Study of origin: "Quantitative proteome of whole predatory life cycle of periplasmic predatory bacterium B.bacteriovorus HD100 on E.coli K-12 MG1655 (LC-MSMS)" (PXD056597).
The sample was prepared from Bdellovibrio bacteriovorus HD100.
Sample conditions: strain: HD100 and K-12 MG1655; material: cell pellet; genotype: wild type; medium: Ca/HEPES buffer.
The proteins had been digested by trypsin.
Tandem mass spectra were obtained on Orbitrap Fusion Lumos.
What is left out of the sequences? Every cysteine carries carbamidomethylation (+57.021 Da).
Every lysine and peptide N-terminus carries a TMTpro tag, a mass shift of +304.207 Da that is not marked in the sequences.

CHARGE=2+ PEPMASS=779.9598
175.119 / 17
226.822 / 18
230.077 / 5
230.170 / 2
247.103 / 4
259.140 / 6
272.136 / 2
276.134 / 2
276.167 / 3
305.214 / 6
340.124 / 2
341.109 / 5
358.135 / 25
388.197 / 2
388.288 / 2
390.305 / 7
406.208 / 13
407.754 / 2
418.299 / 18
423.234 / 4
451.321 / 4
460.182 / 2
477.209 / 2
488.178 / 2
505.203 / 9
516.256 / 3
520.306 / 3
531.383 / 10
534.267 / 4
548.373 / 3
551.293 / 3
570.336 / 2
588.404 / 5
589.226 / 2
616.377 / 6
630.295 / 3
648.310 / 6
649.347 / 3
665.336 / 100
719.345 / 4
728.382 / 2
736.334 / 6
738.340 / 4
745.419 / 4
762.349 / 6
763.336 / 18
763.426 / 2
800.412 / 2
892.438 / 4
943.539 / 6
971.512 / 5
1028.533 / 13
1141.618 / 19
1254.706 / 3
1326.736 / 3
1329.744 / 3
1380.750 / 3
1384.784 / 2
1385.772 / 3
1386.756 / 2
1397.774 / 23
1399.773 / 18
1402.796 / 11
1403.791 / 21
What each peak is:
175.119 → y1
272.136 → y2-NH3
305.214 → cleaved tag
390.305 → a1
418.299 → b1
531.383 → b2
588.404 → b3
616.377 → y5
745.419 → y6
943.539 → b6
971.512 → y8
1028.533 → y9
1141.618 → y10
1384.784 → b10
What it could be: {"ILGPEELTLNR": "confident"}
Molecular formula: C63[13C]7H120N16[15N]2O21
Calculated mass: 1557.9051 Da
Share of listed intensity explained: 24%
Bonds covered: 6 of 10
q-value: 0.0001
Protein match: HTH cro/C1-type domain-containing protein (Bd1749, Q6MM90)
Position in protein: 41-51
Organism: Bdellovibrio bacteriovorus
Neutral mass: 1557.905 Da